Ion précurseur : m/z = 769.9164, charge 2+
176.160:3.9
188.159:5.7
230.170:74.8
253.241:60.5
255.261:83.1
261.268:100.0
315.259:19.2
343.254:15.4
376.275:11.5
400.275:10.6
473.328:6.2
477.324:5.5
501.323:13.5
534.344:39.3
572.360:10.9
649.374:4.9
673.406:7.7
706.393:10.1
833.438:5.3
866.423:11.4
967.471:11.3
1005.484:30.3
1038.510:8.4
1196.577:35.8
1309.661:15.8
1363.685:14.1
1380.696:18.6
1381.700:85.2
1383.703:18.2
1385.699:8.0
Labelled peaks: y1 +K[+229.1629] 376.275 | y2 +T 477.324 | y3 +G 534.344 | y4 +D 649.374 | y5 +G 706.393 | y6 +C[+57.0215] 866.423 | y7 +T 967.471 | y8 +A 1038.510 | y10 +GT 1196.577 | b1 +[+229.1629]-I 343.254 | b2 +G 400.275 | b3 +T 501.323 | b4 +A 572.360 | b5 +T 673.406 | b6 +C[+57.0215] 833.438 | b8 +GD 1005.484 | a1 315.259 | a3 473.328 | tag ion 230.170
Top candidate: [+229.1629]-IGTATC[+57.0215]GDGTK[+229.1629]
Probability correct: 0.99
Mass error: +0.4 ppm; Cleavages seen: 10 of 10; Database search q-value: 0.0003; Neutral mass: 1537.818 Da

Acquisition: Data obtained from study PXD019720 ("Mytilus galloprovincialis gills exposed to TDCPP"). Source organism: Mytilus galloprovincialis. Conditions of this sample: run type: fraction series; material: gills; mixed conditions: control, solvent control (acetone) and TDCPP 10 µg/L at 7 and 28 days; extract: high pH reversed-phase peptide fraction; fraction: fraction 4. Proteins were digested with trypsin. The instrument in this experiment was LTQ Orbitrap Elite.